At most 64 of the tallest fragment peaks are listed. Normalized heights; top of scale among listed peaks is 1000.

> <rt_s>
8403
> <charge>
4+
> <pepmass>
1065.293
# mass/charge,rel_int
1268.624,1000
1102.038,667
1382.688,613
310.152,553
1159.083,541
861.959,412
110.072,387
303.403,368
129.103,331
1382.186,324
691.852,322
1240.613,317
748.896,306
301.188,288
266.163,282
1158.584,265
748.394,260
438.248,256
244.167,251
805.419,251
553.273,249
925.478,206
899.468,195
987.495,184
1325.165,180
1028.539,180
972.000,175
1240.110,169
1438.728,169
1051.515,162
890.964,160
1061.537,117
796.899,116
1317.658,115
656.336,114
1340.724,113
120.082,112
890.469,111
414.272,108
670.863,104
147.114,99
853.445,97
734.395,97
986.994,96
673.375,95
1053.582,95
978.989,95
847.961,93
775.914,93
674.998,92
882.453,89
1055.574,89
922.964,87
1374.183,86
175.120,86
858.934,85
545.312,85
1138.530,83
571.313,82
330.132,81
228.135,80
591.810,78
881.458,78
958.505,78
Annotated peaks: 110.07 [Imm-H] | 120.08 [Imm-F] | 129.10 [y1-H2O] | 147.11 [y1] | 228.14 [internal-IN] | 244.17 [y2] | 266.16 [internal-HK] | 301.19 [y3] | 310.15 [b3] | 330.13 [internal-EEA] | 414.27 [y4] | 438.25 [b4] | 545.31 [y5] | 553.27 [b5] | 591.81 [b11^2] | 656.34 [b12^2] | 670.86 [y11^2] | 673.38 [y6] | 691.85 [b13^2] | 748.39 [b14^2] | 748.90 [b14^2 iso1] | 796.90 [b15-NH3^2] | 805.42 [b15^2] | 853.45 [b16-NH3^2] | 858.93 [y14^2] | 861.96 [b16^2] | 881.46 [y8-H2O] | 890.47 [b17^2] | 890.96 [b17^2 iso1] | 899.47 [y8] | 922.96 [y15^2] | 925.48 [b9] | 972.00 [b18^2] | 986.99 [y16^2] | 987.50 [y16^2 iso1] | 1028.54 [b19^2] | 1051.52 [y17^2] | 1053.58 [b10] | 1055.57 [y9] | 1102.04 [y18^2] | 1158.58 [y19^2] | 1159.08 [y19^2 iso1] | 1240.11 [y20^2] | 1240.61 [y20^2 iso1] | 1268.62 [y21^2] | 1325.17 [y22^2] | 1340.72 [y11] | 1382.19 [y23^2] | 1382.69 [b13] | 1438.73 [y24^2]
Assignment: TAHKN(deam)GTTLKEEAINLGYLTEQQFNDWVRPEQMLGPK
How sure: 0.95
Modified residues: deamidation on N5; Monoisotopic mass: 4257.1165 Da; Matched intensity: 88%; Bonds covered: 27 of 36; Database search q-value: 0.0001; Protein: fumarate hydratase (Fum1, Q8SXM1); Location: 459-495; Species: Drosophila melanogaster; Precursor neutral mass: 4257.143 Da; Residues whose order the peaks leave open: T1-H3, G6-L9, F24-D26, W27-V28, P30-E31

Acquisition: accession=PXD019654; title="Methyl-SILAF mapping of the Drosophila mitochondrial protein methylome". The biological source of the sample is Drosophila melanogaster. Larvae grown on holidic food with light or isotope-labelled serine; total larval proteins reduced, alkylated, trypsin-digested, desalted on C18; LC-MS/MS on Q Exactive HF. The enzyme used for digestion was trypsin. The spectra were recorded with HCD fragmentation.